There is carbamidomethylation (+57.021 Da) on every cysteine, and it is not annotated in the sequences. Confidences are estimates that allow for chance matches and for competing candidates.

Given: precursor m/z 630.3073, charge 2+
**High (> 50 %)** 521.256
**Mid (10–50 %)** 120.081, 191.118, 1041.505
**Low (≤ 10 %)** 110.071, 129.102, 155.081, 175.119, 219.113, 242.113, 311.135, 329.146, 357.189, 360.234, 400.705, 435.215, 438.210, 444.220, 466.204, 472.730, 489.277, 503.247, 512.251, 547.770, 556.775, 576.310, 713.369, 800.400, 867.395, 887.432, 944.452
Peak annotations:
  175.12 y1 +R
  360.23 y3 +GK
  489.28 y4 +E
  576.31 y5 +S
  713.37 y6 +H
  357.19 y6 2+
  800.40 y7 +S
  400.71 y7 2+
  887.43 y8 +S
  444.22 y8 2+
  944.45 y9 +G
  472.73 y9 2+
  1041.51 y10 +P
  521.26 y10 2+
  556.78 y11 2+ +A
  219.11 b2 +FA
  435.22 y8-H2O 2+
  512.25 y10-H2O 2+
  547.77 y11-H2O 2+
  191.12 a2
  155.08 int(PG)
  242.11 int(PGS)
  329.15 int(PGSS)
  466.20 int(PGSSH)
  110.07 imm(H)
  120.08 imm(F)
Shortlist:
1. FAPGSSHSEGKR - 99%
Modifications: none; Theoretical neutral mass: 1258.6054 Da; Mass error: -4.3 ppm; Intensity explained: 96%; Backbone bonds with an ion: 10 of 11; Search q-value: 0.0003; Precursor neutral mass: 1258.600 Da; Residues the ladder does not order: G10-K11

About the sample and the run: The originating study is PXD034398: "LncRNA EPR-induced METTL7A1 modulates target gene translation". The sample is from Mus musculus. Digested with trypsin. What were the spectra measured on? Q Exactive.